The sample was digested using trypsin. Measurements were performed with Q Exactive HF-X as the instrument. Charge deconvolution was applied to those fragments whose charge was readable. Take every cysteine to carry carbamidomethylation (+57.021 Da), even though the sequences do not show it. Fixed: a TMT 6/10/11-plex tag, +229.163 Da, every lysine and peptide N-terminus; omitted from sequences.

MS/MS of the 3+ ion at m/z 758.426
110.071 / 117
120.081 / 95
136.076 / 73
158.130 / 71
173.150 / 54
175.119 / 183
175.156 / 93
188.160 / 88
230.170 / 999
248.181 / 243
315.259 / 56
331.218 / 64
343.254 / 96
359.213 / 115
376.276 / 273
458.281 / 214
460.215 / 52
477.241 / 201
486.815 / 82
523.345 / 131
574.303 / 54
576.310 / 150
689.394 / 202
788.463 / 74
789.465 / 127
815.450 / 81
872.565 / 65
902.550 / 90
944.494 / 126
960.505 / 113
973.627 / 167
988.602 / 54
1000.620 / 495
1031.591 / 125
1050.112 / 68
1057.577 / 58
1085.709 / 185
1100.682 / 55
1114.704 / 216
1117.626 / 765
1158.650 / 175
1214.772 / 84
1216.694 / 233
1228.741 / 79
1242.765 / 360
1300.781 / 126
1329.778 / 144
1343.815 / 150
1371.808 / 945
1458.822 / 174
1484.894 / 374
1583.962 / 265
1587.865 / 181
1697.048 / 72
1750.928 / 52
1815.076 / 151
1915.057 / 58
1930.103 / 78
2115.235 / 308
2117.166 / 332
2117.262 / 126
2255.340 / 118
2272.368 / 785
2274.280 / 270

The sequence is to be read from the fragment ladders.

The 3+ precursor ion, m/z 758.426, has neutral mass 2272.256 Da.

We read the y series from the C-terminus, starting from water plus a proton (19.018):
y1 376.276: +357.258 = K(+229.16)
y2 523.345: +147.069 = F
y4 815.450: +292.105 = possibly E + Y (order not shown)
y5 944.494: +129.044 = E
y6 1057.577: +113.083 = L/I
y 1915.057: +857.480 = a gap, left open
Delta (MH+ - last y): 358.21 = E with the terminal +229.16

Reading the b ions from the N-terminus, with a proton (1.007) as the start:
b1 359.213: +358.206 = E with the terminal +229.16
b3 574.303: +215.090 = possibly N + T, or Q + S (order not shown)
b 1117.626: +543.323 = possibly K(+229.16) + W (order not shown)
b 1216.694: +99.068 = V
b 1329.778: +113.084 = L/I
b 1458.822: +129.044 = E
b 1587.865: +129.043 = E
b 1750.928: +163.063 = Y
Last b ion to whole peptide (MH+, less water): 504.32 = possibly F + K(+229.16) (order not shown)

Combined: E(215.090 Da)(543.323 Da)VLEEYFK. These steps give only the mass of each gap. L is written for L/I.

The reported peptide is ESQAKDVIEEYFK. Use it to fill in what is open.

SQ accounts for the 215.090 gap (calc. 215.091).
AK(+229.16)D accounts for the 543.323 gap (calc. 543.322).
The peptide's calculated mass is 2272.256 Da.

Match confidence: near certain, 99%
Interpreted peaks: Imm-F 120.081, Imm-Y 136.076, cleaved tag 230.170, a1 331.218, b1 359.213, y1 376.276, y2 523.345, b3 574.303, y4 815.450, y5 944.494, y6 1057.577, b6 1117.626, b7 1216.694, b8 1329.778, b9 1458.822, b10 1587.865, b11 1750.928, y12 1915.057